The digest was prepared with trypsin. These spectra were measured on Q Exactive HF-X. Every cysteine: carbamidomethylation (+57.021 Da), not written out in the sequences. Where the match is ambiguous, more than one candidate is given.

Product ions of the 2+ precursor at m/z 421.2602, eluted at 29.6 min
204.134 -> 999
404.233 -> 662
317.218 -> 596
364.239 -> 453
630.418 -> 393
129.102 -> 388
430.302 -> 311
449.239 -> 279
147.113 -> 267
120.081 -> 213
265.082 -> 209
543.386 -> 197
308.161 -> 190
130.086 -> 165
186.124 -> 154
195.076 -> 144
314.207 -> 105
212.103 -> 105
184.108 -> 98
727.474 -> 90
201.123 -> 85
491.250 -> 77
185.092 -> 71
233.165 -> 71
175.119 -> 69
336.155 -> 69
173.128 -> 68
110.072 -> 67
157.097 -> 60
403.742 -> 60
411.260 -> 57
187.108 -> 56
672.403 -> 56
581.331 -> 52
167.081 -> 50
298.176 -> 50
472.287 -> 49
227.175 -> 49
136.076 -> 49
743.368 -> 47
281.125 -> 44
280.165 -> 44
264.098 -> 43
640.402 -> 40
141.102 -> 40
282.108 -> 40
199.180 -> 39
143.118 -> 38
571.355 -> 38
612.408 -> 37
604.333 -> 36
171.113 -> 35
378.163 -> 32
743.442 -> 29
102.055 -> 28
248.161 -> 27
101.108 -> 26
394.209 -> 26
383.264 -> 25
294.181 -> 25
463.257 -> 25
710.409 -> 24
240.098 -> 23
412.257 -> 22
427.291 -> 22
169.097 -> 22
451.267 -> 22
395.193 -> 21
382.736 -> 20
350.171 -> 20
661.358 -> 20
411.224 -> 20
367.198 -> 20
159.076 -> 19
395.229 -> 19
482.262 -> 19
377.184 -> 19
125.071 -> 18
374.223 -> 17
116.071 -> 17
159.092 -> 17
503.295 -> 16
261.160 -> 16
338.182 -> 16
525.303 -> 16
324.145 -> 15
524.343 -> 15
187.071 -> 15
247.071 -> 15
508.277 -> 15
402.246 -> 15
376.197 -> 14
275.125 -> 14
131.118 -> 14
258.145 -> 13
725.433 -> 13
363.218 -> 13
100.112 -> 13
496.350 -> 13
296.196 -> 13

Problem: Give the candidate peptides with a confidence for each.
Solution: NPSLLLGK, probability 0.99

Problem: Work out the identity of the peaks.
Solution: 101.108: imm. K; 129.102: y1-H2O; 130.086: y1-NH3; 143.118: int. LG-CO; 147.113: y1; 157.097: int. PS-CO; 167.081: int. PS-H2O; 171.113: int. LG; 173.128: int. SL-CO; 184.108: a2; 185.092: int. PS; 186.124: y2-H2O; 187.108: y2-NH3; 195.076: b2-NH3; 199.180: int. LL-CO; 201.123: int. SL; 204.134: y2; 212.103: b2; 227.175: int. LL; 280.165: int. PSL-H2O; 281.125: b3-H2O; 282.108: b3-NH3; 296.196: int. SLL-H2O; 298.176: int. PSL; 314.207: int. SLL; 317.218: y3; 364.239: y7++; 394.209: b4-H2O; 395.193: b4-NH3; 411.260: int. PSLL; 412.257: prec-H2O++; 427.291: int. SLLL; 430.302: y4; 508.277: b5-NH3; 524.343: int. PSLLL; 525.303: b5; 543.386: y5; 612.408: y6-H2O; 630.418: y6; 727.474: y7

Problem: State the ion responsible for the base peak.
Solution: m/z 204.134 is due to y2, that is, the last 2 residues (GK), charge 1+.

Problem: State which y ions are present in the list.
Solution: y1, y2, y3, y4, y5, y6 and y7.

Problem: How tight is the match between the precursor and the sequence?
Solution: The calculated m/z equals 421.2607; accordingly, the error equals -1.3 ppm.